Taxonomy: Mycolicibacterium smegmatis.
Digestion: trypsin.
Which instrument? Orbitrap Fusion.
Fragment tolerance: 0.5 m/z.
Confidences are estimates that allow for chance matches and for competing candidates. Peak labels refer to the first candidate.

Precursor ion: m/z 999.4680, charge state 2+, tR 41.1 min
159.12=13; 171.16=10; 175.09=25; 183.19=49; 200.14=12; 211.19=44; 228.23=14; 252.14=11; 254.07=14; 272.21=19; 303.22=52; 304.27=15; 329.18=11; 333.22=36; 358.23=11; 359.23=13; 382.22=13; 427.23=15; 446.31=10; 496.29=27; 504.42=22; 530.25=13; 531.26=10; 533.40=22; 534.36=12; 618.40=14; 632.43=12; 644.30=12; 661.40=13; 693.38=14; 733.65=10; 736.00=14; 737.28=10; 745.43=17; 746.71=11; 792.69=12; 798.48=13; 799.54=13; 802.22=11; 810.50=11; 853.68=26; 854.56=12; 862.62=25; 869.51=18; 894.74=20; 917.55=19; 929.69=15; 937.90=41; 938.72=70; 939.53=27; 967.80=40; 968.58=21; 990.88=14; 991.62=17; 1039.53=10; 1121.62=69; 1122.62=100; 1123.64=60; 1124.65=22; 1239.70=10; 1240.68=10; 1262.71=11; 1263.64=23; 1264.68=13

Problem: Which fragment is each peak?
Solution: 333.22 is y2, 446.31 is y3, 533.40 is y4, 661.40 is y5, 798.48 is y6, 869.51 is y7, 792.69 is y14 2+, 894.74 is y16 2+, 211.19 is b2, 358.23 is b3, 530.25 is b5, 644.30 is b6, 183.19 is a2, 159.12 is Imm-W

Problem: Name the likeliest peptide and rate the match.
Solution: PLFGDNGSGM(ox)HAHQSLWK [0.98]

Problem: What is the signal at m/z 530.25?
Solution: mz=530.25; ion=b5; description=the first 5 residues (PLFGD), charge 1+

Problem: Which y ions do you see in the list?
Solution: y2, y3, y4, y5, y6, y7, y14 and y16.